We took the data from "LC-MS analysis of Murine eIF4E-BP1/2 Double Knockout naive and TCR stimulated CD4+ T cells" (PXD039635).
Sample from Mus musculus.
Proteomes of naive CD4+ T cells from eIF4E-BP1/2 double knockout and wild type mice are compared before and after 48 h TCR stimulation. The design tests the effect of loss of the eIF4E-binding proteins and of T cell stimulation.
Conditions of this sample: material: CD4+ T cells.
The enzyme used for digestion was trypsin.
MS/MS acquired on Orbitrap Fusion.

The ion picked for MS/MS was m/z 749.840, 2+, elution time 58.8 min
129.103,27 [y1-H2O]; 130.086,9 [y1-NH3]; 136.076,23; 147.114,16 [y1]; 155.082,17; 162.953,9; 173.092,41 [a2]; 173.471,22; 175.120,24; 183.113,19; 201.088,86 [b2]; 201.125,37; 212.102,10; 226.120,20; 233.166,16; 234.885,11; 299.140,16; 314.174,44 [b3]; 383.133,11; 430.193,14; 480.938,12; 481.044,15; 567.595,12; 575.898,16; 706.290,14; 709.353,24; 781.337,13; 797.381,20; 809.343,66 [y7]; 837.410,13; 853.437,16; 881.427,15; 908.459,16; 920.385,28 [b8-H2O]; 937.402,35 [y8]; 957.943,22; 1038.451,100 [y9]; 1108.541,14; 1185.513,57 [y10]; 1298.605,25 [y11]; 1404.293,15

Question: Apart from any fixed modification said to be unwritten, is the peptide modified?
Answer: Yes (carboxymethylation on C8).

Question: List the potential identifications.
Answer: AELFTQSC[+58.0055]ADLDK
Match confidence: 99%